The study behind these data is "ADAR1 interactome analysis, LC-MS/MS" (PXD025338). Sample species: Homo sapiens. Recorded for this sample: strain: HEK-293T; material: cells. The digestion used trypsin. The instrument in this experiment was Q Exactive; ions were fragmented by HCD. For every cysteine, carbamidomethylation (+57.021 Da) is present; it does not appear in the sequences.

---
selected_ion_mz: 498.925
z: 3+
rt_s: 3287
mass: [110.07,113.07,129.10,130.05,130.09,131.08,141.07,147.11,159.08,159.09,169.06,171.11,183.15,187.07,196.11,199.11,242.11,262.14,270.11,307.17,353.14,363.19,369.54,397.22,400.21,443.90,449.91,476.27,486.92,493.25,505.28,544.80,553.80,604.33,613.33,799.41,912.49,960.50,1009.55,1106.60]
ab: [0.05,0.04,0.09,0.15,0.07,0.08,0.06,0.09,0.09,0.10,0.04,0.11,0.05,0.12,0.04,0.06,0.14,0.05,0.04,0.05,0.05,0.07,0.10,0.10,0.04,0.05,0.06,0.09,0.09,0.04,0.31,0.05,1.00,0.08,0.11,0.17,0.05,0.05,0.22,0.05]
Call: Q(+0.98)GTTPPIWHLTDK
Reliability: 0.98
Alternative assignments: none in contention
PTMs: deamidation on Q1
Calculated monoisotopic mass: 1493.7514 Da
Backbone bonds with an ion: 11 of 12
Organism: Homo sapiens
Measured neutral mass: 1493.753 Da
Order not shown by the fragments: Q1-G2
Fragment assignments:
110.07  imm. H
129.10  y1-H2O
130.09  y1-NH3
147.11  y1
159.08  a2
159.09  imm. W
169.06  b2-H2O
171.11  TP-CO internal
187.07  b2
199.11  TP internal
262.14  y2
270.11  b3-H2O
307.17  y5++
363.19  y3
400.21  y6++
476.27  y4
493.25  parent-NH3+++
505.28  y8++
544.80  y9-H2O++
553.80  y9++
604.33  y10++
613.33  y5
799.41  y6
912.49  y7
1009.55  y8
1106.60  y9